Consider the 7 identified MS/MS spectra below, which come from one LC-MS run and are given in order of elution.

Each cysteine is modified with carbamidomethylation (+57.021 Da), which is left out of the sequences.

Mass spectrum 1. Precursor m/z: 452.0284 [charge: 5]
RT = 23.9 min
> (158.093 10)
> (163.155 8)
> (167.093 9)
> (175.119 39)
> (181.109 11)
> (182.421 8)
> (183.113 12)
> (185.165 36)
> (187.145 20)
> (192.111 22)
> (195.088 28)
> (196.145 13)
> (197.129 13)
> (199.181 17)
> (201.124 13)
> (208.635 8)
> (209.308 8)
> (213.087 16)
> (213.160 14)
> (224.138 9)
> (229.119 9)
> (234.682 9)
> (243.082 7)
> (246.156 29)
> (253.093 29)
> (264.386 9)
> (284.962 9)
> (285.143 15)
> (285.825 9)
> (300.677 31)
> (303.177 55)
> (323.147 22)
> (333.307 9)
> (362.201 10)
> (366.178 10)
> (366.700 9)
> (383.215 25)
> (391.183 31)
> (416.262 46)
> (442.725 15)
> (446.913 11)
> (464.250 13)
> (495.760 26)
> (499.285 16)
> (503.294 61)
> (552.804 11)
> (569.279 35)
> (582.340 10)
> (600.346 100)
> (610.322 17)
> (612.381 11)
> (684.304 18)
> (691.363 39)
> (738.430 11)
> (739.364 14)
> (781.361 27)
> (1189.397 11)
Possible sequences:
#1 HDLSGRPLNIKEDPDGEHAR: 90%
Ion assignments:
> (158.093 10) "y1-NH3"
> (163.155 8) "none"
> (167.093 9) "none"
> (175.119 39) "y1"
> (181.109 11) "none"
> (182.421 8) "none"
> (183.113 12) "none"
> (185.165 36) "none"
> (187.145 20) "none"
> (192.111 22) "y3^2+"
> (195.088 28) "none"
> (196.145 13) "none"
> (197.129 13) "none"
> (199.181 17) "none"
> (201.124 13) "none"
> (208.635 8) "none"
> (209.308 8) "none"
> (213.087 16) "none"
> (213.160 14) "none"
> (224.138 9) "none"
> (229.119 9) "none"
> (234.682 9) "none"
> (243.082 7) "none"
> (246.156 29) "y2"
> (253.093 29) "b2"
> (264.386 9) "none"
> (284.962 9) "none"
> (285.143 15) "y5^2+"
> (285.825 9) "none"
> (300.677 31) "none"
> (303.177 55) "none"
> (323.147 22) "none"
> (333.307 9) "none"
> (362.201 10) "none"
> (366.178 10) "b3"
> (366.700 9) "none"
> (383.215 25) "y3"
> (391.183 31) "y7^2+"
> (416.262 46) "none"
> (442.725 15) "none"
> (446.913 11) "none"
> (464.250 13) "none"
> (495.760 26) "b9^2+"
> (499.285 16) "none"
> (503.294 61) "none"
> (552.804 11) "none"
> (569.279 35) "y5"
> (582.340 10) "none"
> (600.346 100) "none"
> (610.322 17) "none"
> (612.381 11) "none"
> (684.304 18) "y6"
> (691.363 39) "none"
> (738.430 11) "none"
> (739.364 14) "none"
> (781.361 27) "y7"
> (1189.397 11) "none"
Likely co-fragmented peptide: QLKEQEPSIAGR [z=3] - 303.18: y3, 416.26: y4, 499.29: b4, 503.29: y5, 600.35: y6

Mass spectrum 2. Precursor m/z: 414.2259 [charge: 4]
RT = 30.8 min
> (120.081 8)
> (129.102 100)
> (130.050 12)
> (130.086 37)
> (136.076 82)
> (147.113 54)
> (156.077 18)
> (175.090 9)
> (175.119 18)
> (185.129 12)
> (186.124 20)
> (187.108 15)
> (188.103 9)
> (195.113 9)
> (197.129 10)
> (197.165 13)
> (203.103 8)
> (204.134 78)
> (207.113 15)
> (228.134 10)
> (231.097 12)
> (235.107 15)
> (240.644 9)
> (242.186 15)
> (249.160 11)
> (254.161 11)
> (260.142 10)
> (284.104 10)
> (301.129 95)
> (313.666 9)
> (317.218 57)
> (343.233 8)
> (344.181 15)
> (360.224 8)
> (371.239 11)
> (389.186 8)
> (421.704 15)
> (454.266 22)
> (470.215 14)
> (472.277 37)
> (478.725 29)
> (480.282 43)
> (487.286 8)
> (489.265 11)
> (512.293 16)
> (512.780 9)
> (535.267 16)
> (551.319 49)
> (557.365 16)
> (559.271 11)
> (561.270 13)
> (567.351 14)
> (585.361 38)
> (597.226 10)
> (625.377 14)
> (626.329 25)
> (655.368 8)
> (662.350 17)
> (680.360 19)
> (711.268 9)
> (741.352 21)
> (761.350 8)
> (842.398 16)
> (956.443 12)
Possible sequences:
#1 KLTEIINTDHENVK: 99%
Ion assignments:
> (120.081 8) "none"
> (129.102 100) "y1-H2O"
> (130.050 12) "none"
> (130.086 37) "y1-NH3"
> (136.076 82) "none"
> (147.113 54) "y1"
> (156.077 18) "none"
> (175.090 9) "none"
> (175.119 18) "none"
> (185.129 12) "none"
> (186.124 20) "none"
> (187.108 15) "none"
> (188.103 9) "none"
> (195.113 9) "none"
> (197.129 10) "none"
> (197.165 13) "none"
> (203.103 8) "none"
> (204.134 78) "none"
> (207.113 15) "none"
> (228.134 10) "none"
> (231.097 12) "none"
> (235.107 15) "none"
> (240.644 9) "none"
> (242.186 15) "b2"
> (249.160 11) "none"
> (254.161 11) "none"
> (260.142 10) "none"
> (284.104 10) "none"
> (301.129 95) "none"
> (313.666 9) "y5^2+"
> (317.218 57) "none"
> (343.233 8) "b3"
> (344.181 15) "internal-LTE"
> (360.224 8) "y3"
> (371.239 11) "none"
> (389.186 8) "none"
> (421.704 15) "y7^2+"
> (454.266 22) "b4-H2O"
> (470.215 14) "y8-NH3^2+"
> (472.277 37) "b4"
> (478.725 29) "y8^2+"
> (480.282 43) "none"
> (487.286 8) "none"
> (489.265 11) "y4"
> (512.293 16) "none"
> (512.780 9) "none"
> (535.267 16) "y9^2+"
> (551.319 49) "none"
> (557.365 16) "a5"
> (559.271 11) "none"
> (561.270 13) "none"
> (567.351 14) "b5-H2O"
> (585.361 38) "b5"
> (597.226 10) "none"
> (625.377 14) "none"
> (626.329 25) "y5"
> (655.368 8) "none"
> (662.350 17) "none"
> (680.360 19) "none"
> (711.268 9) "none"
> (741.352 21) "y6"
> (761.350 8) "none"
> (842.398 16) "y7"
> (956.443 12) "y8"
Likely co-fragmented peptide: MKETAEAYLGK [z=3] - 204.13: y2, 260.14: b2, 317.22: y3, 389.19: b3, 480.28: y4, 551.32: y5, 561.27: b5, 680.36: y6, 761.35: b7

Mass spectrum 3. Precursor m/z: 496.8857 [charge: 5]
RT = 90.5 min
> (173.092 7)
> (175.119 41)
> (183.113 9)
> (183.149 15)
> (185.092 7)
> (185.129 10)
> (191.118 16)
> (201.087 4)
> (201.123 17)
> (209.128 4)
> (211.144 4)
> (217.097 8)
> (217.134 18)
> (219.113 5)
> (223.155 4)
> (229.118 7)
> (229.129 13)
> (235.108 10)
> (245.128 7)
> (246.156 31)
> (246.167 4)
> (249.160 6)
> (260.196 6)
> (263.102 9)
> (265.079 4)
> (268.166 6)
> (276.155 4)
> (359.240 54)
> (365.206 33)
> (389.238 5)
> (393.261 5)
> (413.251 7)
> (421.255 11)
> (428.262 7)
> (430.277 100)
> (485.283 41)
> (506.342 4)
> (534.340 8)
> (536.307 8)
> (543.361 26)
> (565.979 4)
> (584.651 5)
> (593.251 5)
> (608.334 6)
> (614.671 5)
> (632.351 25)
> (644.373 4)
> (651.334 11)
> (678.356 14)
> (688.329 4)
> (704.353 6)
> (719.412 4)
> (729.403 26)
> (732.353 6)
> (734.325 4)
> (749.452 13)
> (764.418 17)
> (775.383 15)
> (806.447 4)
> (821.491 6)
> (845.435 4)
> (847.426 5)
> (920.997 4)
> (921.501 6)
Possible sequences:
#1 LGIHISLSHEKEPLGTAGPLALAR: 90%
Ion assignments:
> (173.092 7) "internal-TA"
> (175.119 41) "y1"
> (183.113 9) "internal-IS-H2O"
> (183.149 15) "internal-PL-CO"
> (185.092 7) "none"
> (185.129 10) "internal-LA"
> (191.118 16) "none"
> (201.087 4) "none"
> (201.123 17) "internal-IS"
> (209.128 4) "none"
> (211.144 4) "internal-PL"
> (217.097 8) "none"
> (217.134 18) "none"
> (219.113 5) "none"
> (223.155 4) "none"
> (229.118 7) "none"
> (229.129 13) "y2-NH3"
> (235.108 10) "none"
> (245.128 7) "none"
> (246.156 31) "y2"
> (246.167 4) "none"
> (249.160 6) "none"
> (260.196 6) "none"
> (263.102 9) "none"
> (265.079 4) "none"
> (268.166 6) "internal-PLG"
> (276.155 4) "none"
> (359.240 54) "y3"
> (365.206 33) "none"
> (389.238 5) "none"
> (393.261 5) "a4"
> (413.251 7) "y4-NH3"
> (421.255 11) "b4"
> (428.262 7) "none"
> (430.277 100) "y4"
> (485.283 41) "none"
> (506.342 4) "a5"
> (534.340 8) "b5"
> (536.307 8) "none"
> (543.361 26) "y5"
> (565.979 4) "none"
> (584.651 5) "none"
> (593.251 5) "none"
> (608.334 6) "none"
> (614.671 5) "none"
> (632.351 25) "none"
> (644.373 4) "none"
> (651.334 11) "none"
> (678.356 14) "none"
> (688.329 4) "none"
> (704.353 6) "none"
> (719.412 4) "none"
> (729.403 26) "none"
> (732.353 6) "none"
> (734.325 4) "none"
> (749.452 13) "none"
> (764.418 17) "none"
> (775.383 15) "none"
> (806.447 4) "b15^2+"
> (821.491 6) "b8"
> (845.435 4) "none"
> (847.426 5) "none"
> (920.997 4) "b18^2+"
> (921.501 6) "b18^2+ isotope"

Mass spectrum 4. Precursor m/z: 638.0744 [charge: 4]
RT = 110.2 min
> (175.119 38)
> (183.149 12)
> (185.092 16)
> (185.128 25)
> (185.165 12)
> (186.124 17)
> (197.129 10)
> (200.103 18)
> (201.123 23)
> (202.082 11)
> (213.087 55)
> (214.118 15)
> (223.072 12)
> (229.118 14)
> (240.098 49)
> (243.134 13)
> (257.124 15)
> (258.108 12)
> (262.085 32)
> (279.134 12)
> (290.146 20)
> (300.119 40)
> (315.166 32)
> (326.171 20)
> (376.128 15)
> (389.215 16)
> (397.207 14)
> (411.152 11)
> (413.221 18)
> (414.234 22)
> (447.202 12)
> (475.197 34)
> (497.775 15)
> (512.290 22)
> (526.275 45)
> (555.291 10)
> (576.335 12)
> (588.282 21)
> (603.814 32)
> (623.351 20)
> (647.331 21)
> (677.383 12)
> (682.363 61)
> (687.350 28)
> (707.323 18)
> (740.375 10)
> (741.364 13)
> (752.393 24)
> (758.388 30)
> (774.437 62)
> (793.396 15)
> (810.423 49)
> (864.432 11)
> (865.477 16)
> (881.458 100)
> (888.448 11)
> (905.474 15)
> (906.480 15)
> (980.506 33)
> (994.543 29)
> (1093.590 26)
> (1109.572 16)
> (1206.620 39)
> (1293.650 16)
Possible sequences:
#1 TCNVLVALEQQSPDIAQGVHVDR: 99%
Ion assignments:
> (175.119 38) "y1"
> (183.149 12) "none"
> (185.092 16) "internal-SP"
> (185.128 25) "internal-AL"
> (185.165 12) "none"
> (186.124 17) "internal-NV-CO"
> (197.129 10) "none"
> (200.103 18) "internal-AQ"
> (201.123 23) "internal-DI-CO"
> (202.082 11) "none"
> (213.087 55) "internal-PD"
> (214.118 15) "internal-NV"
> (223.072 12) "none"
> (229.118 14) "internal-DI"
> (240.098 49) "internal-EQ-H2O"
> (243.134 13) "internal-LE"
> (257.124 15) "internal-QQ"
> (258.108 12) "internal-EQ"
> (262.085 32) "b2"
> (279.134 12) "none"
> (290.146 20) "y2"
> (300.119 40) "internal-SPD"
> (315.166 32) "none"
> (326.171 20) "internal-PDI"
> (376.128 15) "b3"
> (389.215 16) "y3"
> (397.207 14) "internal-PDIA"
> (411.152 11) "none"
> (413.221 18) "none"
> (414.234 22) "none"
> (447.202 12) "a4"
> (475.197 34) "b4"
> (497.775 15) "y9^2+"
> (512.290 22) "none"
> (526.275 45) "y4"
> (555.291 10) "y10^2+"
> (576.335 12) "none"
> (588.282 21) "b5"
> (603.814 32) "y11^2+"
> (623.351 20) "none"
> (647.331 21) "y12^2+"
> (677.383 12) "none"
> (682.363 61) "y6"
> (687.350 28) "b6"
> (707.323 18) "none"
> (740.375 10) "b7-H2O"
> (741.364 13) "b7-NH3"
> (752.393 24) "none"
> (758.388 30) "b7"
> (774.437 62) "none"
> (793.396 15) "y7-NH3"
> (810.423 49) "y7"
> (864.432 11) "y8-NH3"
> (865.477 16) "none"
> (881.458 100) "y8"
> (888.448 11) "none"
> (905.474 15) "none"
> (906.480 15) "none"
> (980.506 33) "none"
> (994.543 29) "y9"
> (1093.590 26) "none"
> (1109.572 16) "y10"
> (1206.620 39) "y11"
> (1293.650 16) "y12"

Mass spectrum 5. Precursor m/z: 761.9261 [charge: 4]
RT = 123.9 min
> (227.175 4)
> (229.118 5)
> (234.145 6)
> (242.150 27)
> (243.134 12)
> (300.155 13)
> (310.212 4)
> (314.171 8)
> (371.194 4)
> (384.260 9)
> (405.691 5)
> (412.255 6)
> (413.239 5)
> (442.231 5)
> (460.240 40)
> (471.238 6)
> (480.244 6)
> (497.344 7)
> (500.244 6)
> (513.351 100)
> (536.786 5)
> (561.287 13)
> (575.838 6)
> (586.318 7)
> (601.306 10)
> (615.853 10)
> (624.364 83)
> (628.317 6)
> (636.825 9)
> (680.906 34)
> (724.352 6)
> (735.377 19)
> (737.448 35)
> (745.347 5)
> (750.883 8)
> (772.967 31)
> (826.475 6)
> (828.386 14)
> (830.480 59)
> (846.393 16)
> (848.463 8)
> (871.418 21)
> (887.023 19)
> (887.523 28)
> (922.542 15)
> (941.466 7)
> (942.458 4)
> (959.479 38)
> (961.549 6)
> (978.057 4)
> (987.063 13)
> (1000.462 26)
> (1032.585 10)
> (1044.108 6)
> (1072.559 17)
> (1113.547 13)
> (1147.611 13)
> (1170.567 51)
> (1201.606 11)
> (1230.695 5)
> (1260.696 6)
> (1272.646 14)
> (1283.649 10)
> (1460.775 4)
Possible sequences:
#1 KEGNASGTTLLEALDAILPPARPTDKPLR: 99%
Ion assignments:
> (227.175 4) "internal-LL"
> (229.118 5) "internal-LD"
> (234.145 6) "none"
> (242.150 27) "none"
> (243.134 12) "internal-LE"
> (300.155 13) "internal-ALD"
> (310.212 4) "none"
> (314.171 8) "internal-LEA"
> (371.194 4) "internal-ALDA"
> (384.260 9) "none"
> (405.691 5) "none"
> (412.255 6) "none"
> (413.239 5) "internal-LDAI"
> (442.231 5) "internal-PTDK"
> (460.240 40) "none"
> (471.238 6) "b10-H2O^2+"
> (480.244 6) "b10^2+"
> (497.344 7) "none"
> (500.244 6) "b5"
> (513.351 100) "y4"
> (536.786 5) "b11^2+"
> (561.287 13) "none"
> (575.838 6) "y10^2+"
> (586.318 7) "none"
> (601.306 10) "b12^2+"
> (615.853 10) "y11-NH3^2+"
> (624.364 83) "y11^2+"
> (628.317 6) "b13-NH3^2+"
> (636.825 9) "b13^2+"
> (680.906 34) "y12^2+"
> (724.352 6) "none"
> (735.377 19) "none"
> (737.448 35) "y13^2+"
> (745.347 5) "b8"
> (750.883 8) "b15^2+"
> (772.967 31) "y14^2+"
> (826.475 6) "y7"
> (828.386 14) "b9-H2O"
> (830.480 59) "y15^2+"
> (846.393 16) "b9"
> (848.463 8) "none"
> (871.418 21) "none"
> (887.023 19) "y16^2+"
> (887.523 28) "y16^2+ isotope"
> (922.542 15) "y17^2+"
> (941.466 7) "b10-H2O"
> (942.458 4) "b10-NH3"
> (959.479 38) "b10"
> (961.549 6) "none"
> (978.057 4) "y18-H2O^2+"
> (987.063 13) "y18^2+"
> (1000.462 26) "none"
> (1032.585 10) "none"
> (1044.108 6) "none"
> (1072.559 17) "b11"
> (1113.547 13) "none"
> (1147.611 13) "none"
> (1170.567 51) "none"
> (1201.606 11) "b12"
> (1230.695 5) "y11-NH3"
> (1260.696 6) "none"
> (1272.646 14) "b13"
> (1283.649 10) "none"
> (1460.775 4) "none"
Likely co-fragmented peptide: AGLLGLEFYTPESK [z=2] - 234.15: y2, 242.15: b3, 412.26: b5, 460.24: y4, 561.29: y5, 724.35: y6, 871.42: y7, 1000.46: y8, 1113.55: y9, 1170.57: y10, 1283.65: y11

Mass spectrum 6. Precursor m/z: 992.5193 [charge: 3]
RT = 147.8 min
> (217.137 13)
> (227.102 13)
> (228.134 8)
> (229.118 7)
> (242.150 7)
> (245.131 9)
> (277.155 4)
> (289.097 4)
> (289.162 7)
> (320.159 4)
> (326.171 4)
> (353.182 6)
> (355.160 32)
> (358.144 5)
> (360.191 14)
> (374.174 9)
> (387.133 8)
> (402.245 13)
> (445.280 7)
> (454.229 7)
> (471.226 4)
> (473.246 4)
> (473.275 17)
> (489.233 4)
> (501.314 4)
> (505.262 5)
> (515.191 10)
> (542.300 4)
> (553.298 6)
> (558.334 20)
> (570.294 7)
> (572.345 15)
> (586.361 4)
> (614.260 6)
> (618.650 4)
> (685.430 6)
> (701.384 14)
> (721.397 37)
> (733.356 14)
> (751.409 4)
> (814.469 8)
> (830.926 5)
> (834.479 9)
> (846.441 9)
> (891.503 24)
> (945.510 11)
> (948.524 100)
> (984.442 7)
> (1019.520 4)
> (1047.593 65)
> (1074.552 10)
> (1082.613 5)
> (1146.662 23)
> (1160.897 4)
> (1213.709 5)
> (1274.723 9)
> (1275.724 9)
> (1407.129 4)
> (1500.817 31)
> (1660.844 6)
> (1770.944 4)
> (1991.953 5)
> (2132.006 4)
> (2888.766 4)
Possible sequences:
#1 LMEPVYLVEIQCPEQVVGGIYGVLNR: 99%
Ion assignments:
> (217.137 13) "a2"
> (227.102 13) "internal-EP"
> (228.134 8) "internal-QV"
> (229.118 7) "internal-VE"
> (242.150 7) "internal-IQ"
> (245.131 9) "b2"
> (277.155 4) "internal-YL"
> (289.097 4) "internal-QC"
> (289.162 7) "y2"
> (320.159 4) "internal-YGV"
> (326.171 4) "internal-EPV"
> (353.182 6) "none"
> (355.160 32) "internal-PEQ"
> (358.144 5) "internal-MEP"
> (360.191 14) "internal-PVY"
> (374.174 9) "b3"
> (387.133 8) "internal-CPE"
> (402.245 13) "y3"
> (445.280 7) "none"
> (454.229 7) "internal-PEQV"
> (471.226 4) "b4"
> (473.246 4) "none"
> (473.275 17) "internal-PVYL"
> (489.233 4) "internal-EPVY"
> (501.314 4) "y4"
> (505.262 5) "internal-YLVE"
> (515.191 10) "internal-QCPE"
> (542.300 4) "a5"
> (553.298 6) "internal-PEQVV"
> (558.334 20) "y5"
> (570.294 7) "b5"
> (572.345 15) "internal-PVYLV"
> (586.361 4) "none"
> (614.260 6) "none"
> (618.650 4) "none"
> (685.430 6) "none"
> (701.384 14) "internal-PVYLVE"
> (721.397 37) "y6"
> (733.356 14) "b6"
> (751.409 4) "none"
> (814.469 8) "none"
> (830.926 5) "y15^2+"
> (834.479 9) "y7"
> (846.441 9) "b7"
> (891.503 24) "y8"
> (945.510 11) "b8"
> (948.524 100) "y9"
> (984.442 7) "none"
> (1019.520 4) "none"
> (1047.593 65) "y10"
> (1074.552 10) "b9"
> (1082.613 5) "none"
> (1146.662 23) "y11"
> (1160.897 4) "none"
> (1213.709 5) "none"
> (1274.723 9) "y12"
> (1275.724 9) "y12 isotope"
> (1407.129 4) "none"
> (1500.817 31) "y14"
> (1660.844 6) "y15"
> (1770.944 4) "none"
> (1991.953 5) "none"
> (2132.006 4) "none"
> (2888.766 4) "none"

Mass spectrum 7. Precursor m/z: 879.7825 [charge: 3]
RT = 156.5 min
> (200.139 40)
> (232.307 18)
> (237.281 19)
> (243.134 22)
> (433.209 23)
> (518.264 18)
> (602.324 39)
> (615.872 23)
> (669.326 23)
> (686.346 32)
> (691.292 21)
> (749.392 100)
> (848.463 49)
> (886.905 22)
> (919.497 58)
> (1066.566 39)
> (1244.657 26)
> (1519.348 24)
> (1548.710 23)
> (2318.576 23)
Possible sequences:
#1 NLPDFVSNELLEEAFAVFGQIER: 90%
Ion assignments:
> (200.139 40) "a2"
> (232.307 18) "none"
> (237.281 19) "none"
> (243.134 22) "internal-EL"
> (433.209 23) "none"
> (518.264 18) "none"
> (602.324 39) "y5"
> (615.872 23) "none"
> (669.326 23) "b6-NH3"
> (686.346 32) "b6"
> (691.292 21) "none"
> (749.392 100) "y6"
> (848.463 49) "y7"
> (886.905 22) "none"
> (919.497 58) "y8"
> (1066.566 39) "y9"
> (1244.657 26) "none"
> (1519.348 24) "none"
> (1548.710 23) "none"
> (2318.576 23) "none"

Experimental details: Sample origin: Dicentrarchus labrax. Sample details: material: liver; time: 85 days of feeding. Proteolysis was carried out with trypsin. The mass spectrometer was Q Exactive.